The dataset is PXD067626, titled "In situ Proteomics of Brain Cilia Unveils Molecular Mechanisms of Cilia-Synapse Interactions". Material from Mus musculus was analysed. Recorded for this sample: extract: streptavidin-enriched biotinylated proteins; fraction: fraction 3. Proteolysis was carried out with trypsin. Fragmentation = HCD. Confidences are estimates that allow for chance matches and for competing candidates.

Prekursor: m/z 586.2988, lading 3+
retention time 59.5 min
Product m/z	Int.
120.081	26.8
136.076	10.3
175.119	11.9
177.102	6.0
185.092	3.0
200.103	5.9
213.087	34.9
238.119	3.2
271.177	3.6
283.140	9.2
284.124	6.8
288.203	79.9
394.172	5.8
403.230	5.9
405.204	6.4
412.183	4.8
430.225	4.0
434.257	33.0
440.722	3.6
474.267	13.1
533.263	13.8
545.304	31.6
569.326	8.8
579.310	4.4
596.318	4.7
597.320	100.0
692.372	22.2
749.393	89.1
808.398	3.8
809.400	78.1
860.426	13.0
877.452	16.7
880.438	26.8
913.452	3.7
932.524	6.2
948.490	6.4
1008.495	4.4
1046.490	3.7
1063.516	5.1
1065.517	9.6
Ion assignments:
* 175.119 = y_1 +R
* 288.203 = y_2 +I
* 403.230 = y_3 +D
* 474.267 = y_4 +A
* 545.304 = y_5 +A
* 692.372 = y_6 +F
* 749.393 = y_7 +G
* 877.452 = y_8 +Q
* 948.490 = y_9 +A
* 1063.516 = y_10 +D
* 434.257 = b_1 +[TMTpro]-E
* 597.320 = b_2 +Y
* 809.400 = b_4 +PD
* 880.438 = b_5 +A
* 1008.495 = b_6 +Q
* 1065.517 = b_7 +G
* 271.177 = y_2-17
* 860.426 = y_8-17
* 430.225 = y_8-18^2
* 1046.490 = y_10-17
* 579.310 = b_2-18
* 569.326 = a_2
* 185.092 = PD-28 internal
* 200.103 = AQ internal
* 213.087 = PD internal
* 284.124 = PDA internal
* 412.183 = PDAQ internal
* 120.081 = Imm-F
* 136.076 = Imm-Y
Putative peptide: [TMTpro]-EYPDAQGFAADIR, probability 99%
Molecular formula: C72[13C]7H118N18[15N]2O25
Explained intensity: 91%
Bond coverage: 12 of 12
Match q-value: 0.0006
Source protein: Bromodomain-containing protein 3 (Brd3, Q8K2F0)
Measured neutral mass: 1755.875 Da